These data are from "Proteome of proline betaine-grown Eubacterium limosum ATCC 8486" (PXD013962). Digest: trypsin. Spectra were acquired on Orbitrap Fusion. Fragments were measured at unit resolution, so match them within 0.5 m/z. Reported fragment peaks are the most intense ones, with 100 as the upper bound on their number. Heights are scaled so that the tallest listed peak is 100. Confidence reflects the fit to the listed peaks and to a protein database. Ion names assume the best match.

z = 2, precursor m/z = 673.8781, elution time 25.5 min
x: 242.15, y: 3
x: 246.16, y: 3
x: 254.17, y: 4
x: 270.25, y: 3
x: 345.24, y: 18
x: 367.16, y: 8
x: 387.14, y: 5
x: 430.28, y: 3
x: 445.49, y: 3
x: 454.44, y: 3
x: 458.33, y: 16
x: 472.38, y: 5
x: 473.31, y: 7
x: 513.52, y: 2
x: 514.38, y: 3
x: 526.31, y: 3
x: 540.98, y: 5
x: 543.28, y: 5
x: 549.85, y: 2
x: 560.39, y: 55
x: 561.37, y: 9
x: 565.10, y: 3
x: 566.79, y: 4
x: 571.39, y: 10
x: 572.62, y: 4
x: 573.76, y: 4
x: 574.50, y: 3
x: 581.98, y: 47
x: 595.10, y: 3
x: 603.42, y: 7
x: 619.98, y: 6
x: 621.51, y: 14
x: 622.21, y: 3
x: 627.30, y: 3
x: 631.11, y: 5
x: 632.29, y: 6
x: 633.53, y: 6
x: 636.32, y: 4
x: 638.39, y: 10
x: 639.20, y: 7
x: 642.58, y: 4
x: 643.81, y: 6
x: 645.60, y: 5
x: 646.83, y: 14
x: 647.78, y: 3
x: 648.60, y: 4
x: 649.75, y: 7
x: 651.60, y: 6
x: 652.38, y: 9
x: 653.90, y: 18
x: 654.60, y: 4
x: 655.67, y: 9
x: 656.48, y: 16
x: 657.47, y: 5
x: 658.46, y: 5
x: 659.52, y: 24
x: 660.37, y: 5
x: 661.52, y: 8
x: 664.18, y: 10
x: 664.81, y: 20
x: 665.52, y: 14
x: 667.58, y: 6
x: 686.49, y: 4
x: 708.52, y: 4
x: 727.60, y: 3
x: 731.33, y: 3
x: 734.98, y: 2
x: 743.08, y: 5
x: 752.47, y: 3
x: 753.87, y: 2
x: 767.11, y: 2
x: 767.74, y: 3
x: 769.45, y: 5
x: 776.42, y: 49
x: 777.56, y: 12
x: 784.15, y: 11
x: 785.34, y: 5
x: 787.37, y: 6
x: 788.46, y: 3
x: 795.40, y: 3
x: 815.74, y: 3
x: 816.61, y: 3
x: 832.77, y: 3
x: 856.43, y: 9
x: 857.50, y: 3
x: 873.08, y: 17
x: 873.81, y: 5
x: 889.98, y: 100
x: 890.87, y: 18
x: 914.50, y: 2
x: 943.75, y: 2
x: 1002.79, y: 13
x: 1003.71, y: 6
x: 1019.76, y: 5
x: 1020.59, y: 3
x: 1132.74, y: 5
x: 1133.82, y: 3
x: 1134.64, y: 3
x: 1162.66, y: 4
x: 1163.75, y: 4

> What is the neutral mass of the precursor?
Multiplying (m/z − 1.00728) by 2 gives a neutral mass of 1345.742 Da.

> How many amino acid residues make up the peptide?
12 residues in total.

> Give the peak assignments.
b3 at 345.24, a4 at 430.28, b4 at 458.33, y4 at 473.31, y5 at 560.39, y5 isotope at 561.37, b5 at 571.39, y10^2 at 581.98, y11^2 at 638.39, precursor-18^2 at 664.81, b7-18 at 769.45, y7 at 776.42, y7 isotope at 777.56, b7 at 787.37, b7 isotope at 788.46, b8-18 at 856.43, b8-18 isotope at 857.50, y9 at 1002.79, y9 isotope at 1003.71, y10 at 1162.66

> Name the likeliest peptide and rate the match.
ALC(cam)LITDSGLKR - 99%